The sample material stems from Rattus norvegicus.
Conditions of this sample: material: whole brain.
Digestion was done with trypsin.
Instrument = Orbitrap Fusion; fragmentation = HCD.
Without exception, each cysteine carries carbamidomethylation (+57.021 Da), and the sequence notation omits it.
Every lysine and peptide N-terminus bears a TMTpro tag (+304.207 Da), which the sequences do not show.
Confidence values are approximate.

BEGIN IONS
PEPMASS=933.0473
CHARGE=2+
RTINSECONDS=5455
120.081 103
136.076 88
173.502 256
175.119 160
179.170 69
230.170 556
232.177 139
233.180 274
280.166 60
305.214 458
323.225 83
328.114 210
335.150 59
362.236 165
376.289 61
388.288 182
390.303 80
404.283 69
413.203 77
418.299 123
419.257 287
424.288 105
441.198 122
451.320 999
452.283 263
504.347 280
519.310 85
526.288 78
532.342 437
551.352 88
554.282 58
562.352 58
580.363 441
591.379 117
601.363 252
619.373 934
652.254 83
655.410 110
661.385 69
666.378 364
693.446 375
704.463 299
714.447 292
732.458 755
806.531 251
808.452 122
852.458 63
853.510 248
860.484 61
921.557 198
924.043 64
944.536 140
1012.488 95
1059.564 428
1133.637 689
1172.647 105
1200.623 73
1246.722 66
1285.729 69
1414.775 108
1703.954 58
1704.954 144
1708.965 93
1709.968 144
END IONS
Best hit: GGLSLPDDILEK
ID confidence: near certain
PTMs: only the fixed ones | Molecular formula: C71[13C]14H143N15[15N]4O26 | Share of listed intensity explained: 65% | Bonds covered: 10 of 11 | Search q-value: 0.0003 | Organism: Rattus norvegicus
What each peak is: 451.320 is y1 | 619.373 is b4 | 732.458 is b5 | 1133.637 is y7 | 305.214 is intact tag | 580.363 is y2 | 532.342 is b3 | 1059.564 is b8 | 693.446 is y3 | 704.463 is a5 | 714.447 is b5-H2O | 419.257 is b2 | 504.347 is a3 | 601.363 is b4-H2O | 806.531 is y4 | 328.114 is int(PDD) | 921.557 is y5 | 362.236 is b1 | 944.536 is b7 | 441.198 is int(LPDD) | 591.379 is a4 | 1414.775 is b11 | 1172.647 is b9 | 413.203 is int(SLPD) | 1285.729 is b10 | 1246.722 is y8 | 924.043 is precursor-H2O 2+ | 562.352 is y2-H2O | 554.282 is int(PDDIL)